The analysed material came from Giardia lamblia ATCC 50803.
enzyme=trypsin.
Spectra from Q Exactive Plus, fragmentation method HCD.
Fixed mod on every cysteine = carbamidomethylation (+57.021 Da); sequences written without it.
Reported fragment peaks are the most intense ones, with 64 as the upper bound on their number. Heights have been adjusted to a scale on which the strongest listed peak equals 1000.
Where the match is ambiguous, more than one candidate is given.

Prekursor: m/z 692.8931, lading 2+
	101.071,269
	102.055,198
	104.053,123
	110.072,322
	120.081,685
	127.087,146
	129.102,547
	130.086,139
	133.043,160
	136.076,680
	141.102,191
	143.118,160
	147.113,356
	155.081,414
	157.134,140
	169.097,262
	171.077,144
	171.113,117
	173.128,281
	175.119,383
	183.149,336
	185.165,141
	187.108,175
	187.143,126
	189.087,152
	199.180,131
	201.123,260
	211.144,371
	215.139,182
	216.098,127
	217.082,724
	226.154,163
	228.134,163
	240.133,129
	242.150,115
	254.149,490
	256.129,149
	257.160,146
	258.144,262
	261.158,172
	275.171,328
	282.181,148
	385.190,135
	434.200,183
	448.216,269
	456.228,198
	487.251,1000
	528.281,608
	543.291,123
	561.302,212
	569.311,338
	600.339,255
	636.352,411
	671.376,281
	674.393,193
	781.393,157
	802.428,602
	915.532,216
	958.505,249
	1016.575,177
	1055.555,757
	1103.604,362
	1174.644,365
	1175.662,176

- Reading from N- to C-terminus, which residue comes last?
  R (arginine).

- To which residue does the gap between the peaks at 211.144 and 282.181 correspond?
  The difference is 71.037, which corresponds to alanine (A), residue mass 71.037.

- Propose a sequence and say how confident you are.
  {"LPASTLQILGSER": 0.99}

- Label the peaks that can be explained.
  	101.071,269 immonium Q
	102.055,198 immonium E
	104.053,123 ?
	110.072,322 ?
	120.081,685 ?
	127.087,146 ?
	129.102,547 ?
	130.086,139 ?
	133.043,160 ?
	136.076,680 ?
	141.102,191 ?
	143.118,160 ?
	147.113,356 ?
	155.081,414 ?
	157.134,140 ?
	169.097,262 ?
	171.077,144 ?
	171.113,117 ?
	173.128,281 ?
	175.119,383 y1
	183.149,336 a2
	185.165,141 ?
	187.108,175 ?
	187.143,126 ?
	189.087,152 ?
	199.180,131 ?
	201.123,260 ?
	211.144,371 b2
	215.139,182 ?
	216.098,127 ?
	217.082,724 ?
	226.154,163 ?
	228.134,163 ?
	240.133,129 internal LGS-H2O
	242.150,115 ?
	254.149,490 ?
	256.129,149 internal PAS
	257.160,146 ?
	258.144,262 internal LGS
	261.158,172 ?
	275.171,328 ?
	282.181,148 b3
	385.190,135 ?
	434.200,183 ?
	448.216,269 y4
	456.228,198 ?
	487.251,1000 ?
	528.281,608 ?
	543.291,123 y5-H2O
	561.302,212 y5
	569.311,338 ?
	600.339,255 ?
	636.352,411 y12^2+
	671.376,281 ?
	674.393,193 y6
	781.393,157 ?
	802.428,602 ?
	915.532,216 y8
	958.505,249 ?
	1016.575,177 y9
	1055.555,757 ?
	1103.604,362 y10
	1174.644,365 y11
	1175.662,176 ?

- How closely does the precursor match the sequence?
  The theoretical value, m/z 692.8934, yields a relative error of -0.4 ppm.

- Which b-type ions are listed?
  b2 and b3.